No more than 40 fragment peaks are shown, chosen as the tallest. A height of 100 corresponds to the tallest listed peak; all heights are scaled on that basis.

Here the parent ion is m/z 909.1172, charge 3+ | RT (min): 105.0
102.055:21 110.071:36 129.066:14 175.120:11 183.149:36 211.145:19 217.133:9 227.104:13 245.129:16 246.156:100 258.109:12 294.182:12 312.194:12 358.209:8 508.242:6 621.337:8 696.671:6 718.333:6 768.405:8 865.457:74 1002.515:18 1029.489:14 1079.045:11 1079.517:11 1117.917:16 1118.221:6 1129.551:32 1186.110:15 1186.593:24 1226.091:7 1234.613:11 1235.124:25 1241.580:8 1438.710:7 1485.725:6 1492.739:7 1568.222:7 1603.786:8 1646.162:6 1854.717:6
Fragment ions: y1 (175.120) | y2 (246.156) | y5 (621.337) | y6 (768.405) | y7 (865.457) | y8 (1002.515) | y17++ (1029.489) | y19++ (1129.551) | y20++ (1186.110) | y21++ (1234.613) | b2 (129.066) | b3 (258.109) | int(PL-CO) (183.149) | int(PL) (211.145) | int(PF-CO) (217.133) | int(EP) (227.104) | int(PF) (245.129) | int(PLT-H2O) (294.182) | int(PLT) (312.194) | immonium E (102.055) | immonium H (110.071) | y21++ isotope (1235.124)
Likeliest peptide: AGEPLTVTD[Dehydrated]EGREWTVHPFLFDAR - 35% or AGEPLTVT[Dehydrated]DEGREWTVHPFLFDAR - 15% or AGEPLTVTDEGREWT[Dehydrated]VHPFLFDAR - 15% or AGEPLTVTDEGRE[Dehydrated]WTVHPFLFDAR - 10% or something unlisted - 25%
Positional isomers that this scan does not fully resolve.

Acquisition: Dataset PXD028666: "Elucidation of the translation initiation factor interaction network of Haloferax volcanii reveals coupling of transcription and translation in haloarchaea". Source organism: Haloferax volcanii. The sample: material: cytoplasmic extract, nickel affinity eluate; extract: His6-tag co-affinity isolation, tryptic digest. The digesting enzyme was trypsin. The mass spectrometer used was LTQ Orbitrap Velos, with HCD as the fragmentation method.